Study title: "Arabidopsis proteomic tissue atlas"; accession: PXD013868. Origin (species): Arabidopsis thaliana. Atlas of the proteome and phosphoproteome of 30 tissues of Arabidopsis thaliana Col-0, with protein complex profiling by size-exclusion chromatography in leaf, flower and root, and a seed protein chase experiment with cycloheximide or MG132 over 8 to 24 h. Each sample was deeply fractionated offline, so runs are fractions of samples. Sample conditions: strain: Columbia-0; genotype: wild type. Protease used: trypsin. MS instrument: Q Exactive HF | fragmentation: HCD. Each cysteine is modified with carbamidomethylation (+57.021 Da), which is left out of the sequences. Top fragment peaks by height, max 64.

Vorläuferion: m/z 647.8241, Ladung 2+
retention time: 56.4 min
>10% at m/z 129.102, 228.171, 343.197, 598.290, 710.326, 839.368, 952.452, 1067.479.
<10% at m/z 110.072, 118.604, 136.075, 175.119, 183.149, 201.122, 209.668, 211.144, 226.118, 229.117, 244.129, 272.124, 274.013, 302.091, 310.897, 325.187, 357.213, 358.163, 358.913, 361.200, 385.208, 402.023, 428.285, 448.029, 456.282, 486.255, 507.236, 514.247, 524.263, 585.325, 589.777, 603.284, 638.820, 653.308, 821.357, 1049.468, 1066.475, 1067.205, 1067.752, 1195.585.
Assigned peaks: 136.075 (immonium Y); 175.119 (y1); 201.122 (int(DL-CO)); 211.144 (b2-NH3); 228.171 (b2); 229.117 (int(DL)); 244.129 (int(KD)); 325.187 (b3-H2O); 343.197 (b3); 357.213 (int(KDL)); 358.163 (int(DLE)); 361.200 (y2); 428.285 (a4); 456.282 (b4); 486.255 (int(KDLE)); 507.236 (y3-NH3); 524.263 (y3); 585.325 (b5); 589.777 (y9-NH3^2+); 598.290 (y9^2+); 638.820 (precursor-H2O^2+); 653.308 (y4); 710.326 (y5); 821.357 (y6-H2O); 839.368 (y6); 952.452 (y7); 1049.468 (y8-H2O); 1067.479 (y8); 1195.585 (y9)
Peptide matches: {"VKDLEGEYWR": "firm"}
Mods: none
Theoretical neutral mass: 1293.6354 Da
Precursor error: -1.3 ppm
Explained intensity: 63%
Precursor neutral mass: 1293.634 Da